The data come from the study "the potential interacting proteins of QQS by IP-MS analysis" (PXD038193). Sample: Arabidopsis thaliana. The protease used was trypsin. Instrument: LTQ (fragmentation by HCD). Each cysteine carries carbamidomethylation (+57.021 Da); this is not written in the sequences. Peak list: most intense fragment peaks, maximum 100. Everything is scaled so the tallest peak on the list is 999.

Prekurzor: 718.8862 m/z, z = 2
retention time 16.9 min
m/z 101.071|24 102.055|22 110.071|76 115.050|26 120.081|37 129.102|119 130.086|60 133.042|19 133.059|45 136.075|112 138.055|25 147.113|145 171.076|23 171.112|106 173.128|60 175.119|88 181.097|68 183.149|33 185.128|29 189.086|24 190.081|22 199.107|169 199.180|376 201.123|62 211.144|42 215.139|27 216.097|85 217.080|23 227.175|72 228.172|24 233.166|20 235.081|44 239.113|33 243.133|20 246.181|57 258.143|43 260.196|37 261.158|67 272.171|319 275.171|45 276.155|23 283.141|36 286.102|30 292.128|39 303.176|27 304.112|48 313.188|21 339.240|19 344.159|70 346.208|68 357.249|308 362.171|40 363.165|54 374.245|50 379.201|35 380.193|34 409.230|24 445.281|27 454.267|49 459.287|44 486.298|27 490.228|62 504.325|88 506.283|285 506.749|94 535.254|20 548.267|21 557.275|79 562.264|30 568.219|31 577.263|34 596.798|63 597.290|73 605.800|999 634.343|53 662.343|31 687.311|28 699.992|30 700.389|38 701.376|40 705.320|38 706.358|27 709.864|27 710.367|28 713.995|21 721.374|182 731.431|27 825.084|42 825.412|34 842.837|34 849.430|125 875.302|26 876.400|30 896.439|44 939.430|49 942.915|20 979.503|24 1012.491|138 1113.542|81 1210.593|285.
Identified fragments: 101.071 -> imm. Q, 110.071 -> imm. H, 136.075 -> imm. Y, 171.112 -> internal-PT-CO, 175.119 -> y1, 181.097 -> internal-PT-H2O, 183.149 -> internal-IP-CO, 199.107 -> internal-PT, 199.180 -> a2, 211.144 -> internal-IP, 216.097 -> internal-QS, 227.175 -> b2, 272.171 -> y2, 292.128 -> internal-YQ, 344.159 -> internal-PTY-H2O, 362.171 -> internal-PTY, 409.230 -> y3, 490.228 -> internal-PTYQ, 506.283 -> y4, 506.749 -> y8++, 548.267 -> y9-H2O++, 557.275 -> y9++, 577.263 -> internal-PTYQS, 596.798 -> y10-H2O++, 597.290 -> y10-NH3++, 605.800 -> y10++, 634.343 -> y5, 662.343 -> y11++, 705.320 -> internal-PTYQSQ, 710.367 -> precursor-NH3++, 721.374 -> y6, 849.430 -> y7, 1012.491 -> y8, 1113.542 -> y9, 1210.593 -> y10
Candidate: LIPTYQSQPHPR (0.99)
Theoretical neutral mass: 1435.7572 Da | Mass error: +0.5 ppm | Backbone bonds with an ion: 11 of 11 | From protein: Butyrate--CoA ligase AAE11, peroxisomal (AAE11, Q9C8D4) | Organism: Arabidopsis thaliana | Precursor neutral mass: 1435.758 Da | Order not shown by the fragments: none